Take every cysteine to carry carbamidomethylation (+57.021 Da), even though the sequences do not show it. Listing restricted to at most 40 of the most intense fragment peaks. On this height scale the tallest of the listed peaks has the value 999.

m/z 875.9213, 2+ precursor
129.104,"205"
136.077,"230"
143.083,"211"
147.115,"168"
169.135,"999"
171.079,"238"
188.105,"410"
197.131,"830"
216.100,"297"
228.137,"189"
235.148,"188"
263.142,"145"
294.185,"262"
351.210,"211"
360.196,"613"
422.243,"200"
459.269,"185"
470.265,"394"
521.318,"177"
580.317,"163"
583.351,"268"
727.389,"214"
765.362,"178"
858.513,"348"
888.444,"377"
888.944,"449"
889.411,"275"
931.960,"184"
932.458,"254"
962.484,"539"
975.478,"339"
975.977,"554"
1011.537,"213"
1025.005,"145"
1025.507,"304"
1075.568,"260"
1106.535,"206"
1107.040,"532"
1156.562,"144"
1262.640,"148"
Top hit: AESCDLLGDIQTCIR
How sure: 0.60
Fragment annotation:
962.484  y(8)+
1075.568  y(9)+

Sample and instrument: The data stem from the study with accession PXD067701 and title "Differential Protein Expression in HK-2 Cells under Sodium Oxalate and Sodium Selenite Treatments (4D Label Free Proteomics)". Taxonomy: Homo sapiens. Sample details: strain: HK-2; material: cells; treatment: sodium oxalate. Proteins were subjected to digestion with trypsin. How were the spectra acquired? On Q Exactive, using HCD.